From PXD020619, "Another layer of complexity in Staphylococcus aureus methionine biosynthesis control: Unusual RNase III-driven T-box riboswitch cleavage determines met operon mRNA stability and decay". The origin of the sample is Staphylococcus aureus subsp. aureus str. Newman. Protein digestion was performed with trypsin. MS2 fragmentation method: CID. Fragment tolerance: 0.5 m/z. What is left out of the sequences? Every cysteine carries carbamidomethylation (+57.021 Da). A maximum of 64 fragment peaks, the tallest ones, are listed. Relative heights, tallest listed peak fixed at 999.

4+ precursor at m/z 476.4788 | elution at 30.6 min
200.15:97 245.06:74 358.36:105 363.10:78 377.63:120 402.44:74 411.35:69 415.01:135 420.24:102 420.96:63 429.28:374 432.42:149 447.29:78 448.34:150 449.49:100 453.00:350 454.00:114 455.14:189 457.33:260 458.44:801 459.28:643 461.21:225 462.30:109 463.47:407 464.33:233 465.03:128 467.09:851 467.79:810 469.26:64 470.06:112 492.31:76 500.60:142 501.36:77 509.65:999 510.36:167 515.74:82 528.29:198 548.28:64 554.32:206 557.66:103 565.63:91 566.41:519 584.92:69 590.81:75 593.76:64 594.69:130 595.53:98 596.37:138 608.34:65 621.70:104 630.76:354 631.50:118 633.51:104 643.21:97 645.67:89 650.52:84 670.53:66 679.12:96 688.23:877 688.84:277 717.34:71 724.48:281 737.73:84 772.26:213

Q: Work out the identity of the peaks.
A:
mz,ion
358.36,b3
402.44,y6++
411.35,b4-H2O
429.28,b4
453.00,y7++
509.65,y8++
528.29,b5
566.41,y9++
630.76,b11++ or y10++
643.21,b6
688.23,y11++
772.26,b7

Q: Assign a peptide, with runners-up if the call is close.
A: NQDAVDELNTCHTNK(+8)K(+8) (very strong, 99%)